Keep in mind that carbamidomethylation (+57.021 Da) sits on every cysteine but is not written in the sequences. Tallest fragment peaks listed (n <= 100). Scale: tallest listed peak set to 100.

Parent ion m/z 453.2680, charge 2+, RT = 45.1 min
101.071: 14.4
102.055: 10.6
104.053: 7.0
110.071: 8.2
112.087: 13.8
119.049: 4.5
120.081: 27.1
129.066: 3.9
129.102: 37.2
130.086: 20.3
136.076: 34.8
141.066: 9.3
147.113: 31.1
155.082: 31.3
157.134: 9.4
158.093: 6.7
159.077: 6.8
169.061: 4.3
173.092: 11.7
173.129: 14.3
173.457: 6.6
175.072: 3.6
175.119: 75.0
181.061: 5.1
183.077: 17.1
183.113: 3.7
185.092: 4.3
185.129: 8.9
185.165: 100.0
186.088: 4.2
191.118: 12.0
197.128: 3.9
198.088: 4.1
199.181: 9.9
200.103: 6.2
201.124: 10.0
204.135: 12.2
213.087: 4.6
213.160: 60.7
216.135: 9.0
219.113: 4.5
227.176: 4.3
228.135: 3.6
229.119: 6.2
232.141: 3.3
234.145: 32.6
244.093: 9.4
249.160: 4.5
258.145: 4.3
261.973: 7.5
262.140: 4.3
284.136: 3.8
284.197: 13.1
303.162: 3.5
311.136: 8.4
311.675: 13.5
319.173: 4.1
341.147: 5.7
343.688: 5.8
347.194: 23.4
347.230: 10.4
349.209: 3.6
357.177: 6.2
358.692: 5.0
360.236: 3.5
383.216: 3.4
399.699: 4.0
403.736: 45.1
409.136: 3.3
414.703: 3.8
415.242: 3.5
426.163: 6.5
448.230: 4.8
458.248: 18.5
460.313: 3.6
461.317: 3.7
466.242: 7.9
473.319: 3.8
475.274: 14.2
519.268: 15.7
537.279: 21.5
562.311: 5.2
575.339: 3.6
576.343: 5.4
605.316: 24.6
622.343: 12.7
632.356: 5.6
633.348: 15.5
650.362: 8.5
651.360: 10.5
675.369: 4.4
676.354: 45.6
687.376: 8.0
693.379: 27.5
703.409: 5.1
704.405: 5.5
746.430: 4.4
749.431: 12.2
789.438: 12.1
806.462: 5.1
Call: VLAFGSRR (very high, 98%)
Theoretical neutral mass: 904.5243 Da
Bonds covered: 5 of 7
Source protein: Nicotinate phosphoribosyltransferase (pncB, D5RBZ8)
Protein's organism: Fusobacterium nucleatum
Neutral mass: 904.521 Da
Assigned peaks:
a2	185.165
y1	175.119
b2	213.160
y6-NH3	676.354
y7++	403.736
y6	693.379
Imm-F	120.081
y5-NH3	605.316
y6++	347.194
y4-NH3	458.248
y4	475.274
Imm-R-NH3	112.087
y5++	311.675
b3	284.197
y5	622.343
y7-NH3	789.438
internal AF-CO	191.118
internal LA-CO	157.134
internal LA	185.129
y1-NH3	158.093
y7	806.462
internal FGSR	448.230
internal AF	219.113
y6-H2O	675.369
y5-NH3++	303.162

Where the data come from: The sample analysed here came from Fusobacterium nucleatum subsp. nucleatum ATCC 23726. Sample conditions: strain: ATCC 23726; material: cells; genome: NZ_CP028109.1. Proteins were proteolysed with trypsin. Spectra were acquired by HCD fragmentation; the instrument was Orbitrap Fusion.